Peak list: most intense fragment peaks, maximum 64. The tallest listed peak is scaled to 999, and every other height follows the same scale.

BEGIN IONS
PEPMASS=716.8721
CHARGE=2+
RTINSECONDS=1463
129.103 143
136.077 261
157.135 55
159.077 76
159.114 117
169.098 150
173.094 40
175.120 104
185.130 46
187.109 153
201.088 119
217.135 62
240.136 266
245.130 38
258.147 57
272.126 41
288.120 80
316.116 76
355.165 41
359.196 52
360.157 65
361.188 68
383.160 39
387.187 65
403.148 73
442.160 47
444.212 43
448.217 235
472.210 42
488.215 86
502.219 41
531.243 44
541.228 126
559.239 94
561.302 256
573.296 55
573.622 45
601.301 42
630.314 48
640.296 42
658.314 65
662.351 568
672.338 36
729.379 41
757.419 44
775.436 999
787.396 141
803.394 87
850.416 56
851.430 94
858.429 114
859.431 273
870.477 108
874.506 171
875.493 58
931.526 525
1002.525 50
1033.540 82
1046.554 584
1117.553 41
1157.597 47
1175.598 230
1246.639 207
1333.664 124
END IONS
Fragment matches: y1 (175.12); y3 (361.19); y4 (448.22); y5 (561.30); y6 (662.35); y7 (775.44); y8 (874.51); y9 (931.53); y10 (1046.55); y11 (1175.60); y12 (1246.64); y13 (1333.66); b2 (187.11); b3 (258.15); b4 (387.19); b5 (502.22); b6 (559.24); b7 (658.31); y7-H2O (757.42); y11-H2O (1157.60); b2-H2O (169.10); b3-H2O (240.14); b6-H2O (541.23); b7-H2O (640.30); a2 (159.11); a4 (359.20); a6 (531.24); a7 (630.31); int. SA (159.08); int. AE-CO (173.09); int. AE (201.09); int. N[Deamidated]GV (272.13); int. SAE (288.12); int. AEN[Deamidated] (316.12); int. SAEN[Deamidated] (403.15)
Top hit: VSAEN[Deamidated]GVLTISGER
Estimated probability: 99%
Other candidates: none close
Modified residues: deamidation on N5
Formula: C59H101N17O24
Theoretical neutral mass: 1431.7205 Da
Explained intensity: 72%
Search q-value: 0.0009
Precursor neutral mass: 1431.730 Da
Order not fixed by the main ion series: G12-E13

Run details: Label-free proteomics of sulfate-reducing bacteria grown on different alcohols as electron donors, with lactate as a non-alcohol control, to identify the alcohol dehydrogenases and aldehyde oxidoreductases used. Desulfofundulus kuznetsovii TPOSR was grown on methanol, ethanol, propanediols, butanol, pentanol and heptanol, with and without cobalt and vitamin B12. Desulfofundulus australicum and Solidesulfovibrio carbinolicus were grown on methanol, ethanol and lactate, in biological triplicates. Experimental condition: material: cells; genotype: wild type; treatment: electron donor: ethanol; dose: 20 mM; medium: sulfate basal medium with cobalt and vitamin B12; time: mid-exponential phase. Protease: trypsin. Spectra were recorded on Orbitrap Exploris 480 using HCD fragmentation.